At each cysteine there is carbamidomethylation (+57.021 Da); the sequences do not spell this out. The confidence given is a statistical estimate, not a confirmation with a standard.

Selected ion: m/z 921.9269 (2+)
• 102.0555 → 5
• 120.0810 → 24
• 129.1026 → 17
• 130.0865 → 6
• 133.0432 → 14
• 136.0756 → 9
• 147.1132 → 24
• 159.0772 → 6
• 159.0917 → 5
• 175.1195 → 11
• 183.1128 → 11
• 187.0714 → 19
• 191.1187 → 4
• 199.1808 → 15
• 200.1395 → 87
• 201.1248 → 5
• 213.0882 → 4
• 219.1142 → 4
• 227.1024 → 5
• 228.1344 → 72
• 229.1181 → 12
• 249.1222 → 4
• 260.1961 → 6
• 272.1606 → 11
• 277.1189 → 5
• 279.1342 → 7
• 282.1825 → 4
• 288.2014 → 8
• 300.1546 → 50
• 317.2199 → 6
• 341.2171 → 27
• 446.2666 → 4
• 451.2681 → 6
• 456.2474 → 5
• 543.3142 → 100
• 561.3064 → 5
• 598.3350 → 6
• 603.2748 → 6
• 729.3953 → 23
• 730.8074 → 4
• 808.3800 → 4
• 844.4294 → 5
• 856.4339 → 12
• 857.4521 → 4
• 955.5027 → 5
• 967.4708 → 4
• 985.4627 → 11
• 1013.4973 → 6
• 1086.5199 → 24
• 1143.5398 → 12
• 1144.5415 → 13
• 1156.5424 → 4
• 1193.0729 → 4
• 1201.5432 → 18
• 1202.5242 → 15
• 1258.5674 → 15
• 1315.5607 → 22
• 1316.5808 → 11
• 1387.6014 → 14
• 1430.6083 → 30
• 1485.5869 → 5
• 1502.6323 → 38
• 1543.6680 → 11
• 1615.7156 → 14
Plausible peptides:
1) NLIDEDGNN[Deamidated]QWPEGLK (about even)
2) NLIDEDGN[Deamidated]NQWPEGLK (less likely)
Localization is not certain.
Source protein: Importin-5 (IPO5, O00410) | Position in protein: 119-134 | Neutral mass: 1841.839 Da
Explained peaks (best match):
| m/z | ion |
|---|---|
| 102.0555 | E immonium |
| 129.1026 | y1-H2O |
| 130.0865 | y1-NH3 |
| 147.1132 | y1 |
| 159.0772 | internal-EG-CO |
| 159.0917 | W immonium |
| 187.0714 | internal-EG |
| 200.1395 | a2 |
| 201.1248 | internal-ID-CO |
| 227.1024 | internal-PE |
| 228.1344 | b2 |
| 229.1181 | internal-ID |
| 260.1961 | y2 |
| 300.1546 | internal-EGL |
| 317.2199 | y3 |
| 341.2171 | b3 |
| 446.2666 | y4 |
| 456.2474 | b4 |
| 543.3142 | y5 |
| 729.3953 | y6 |
| 808.3800 | y14++ |
| 857.4521 | y7 |
| 1086.5199 | y9 |
| 1143.5398 | y10 |
| 1144.5415 | y10 iso1 |
| 1258.5674 | y11 |
| 1387.6014 | y12 |
| 1485.5869 | y13-NH3 |
| 1502.6323 | y13 |
| 1615.7156 | y14 |

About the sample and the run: Sample organism: Homo sapiens. Conditions of this sample: material: cell line. Protein cleavage by trypsin. Fragmentation by HCD.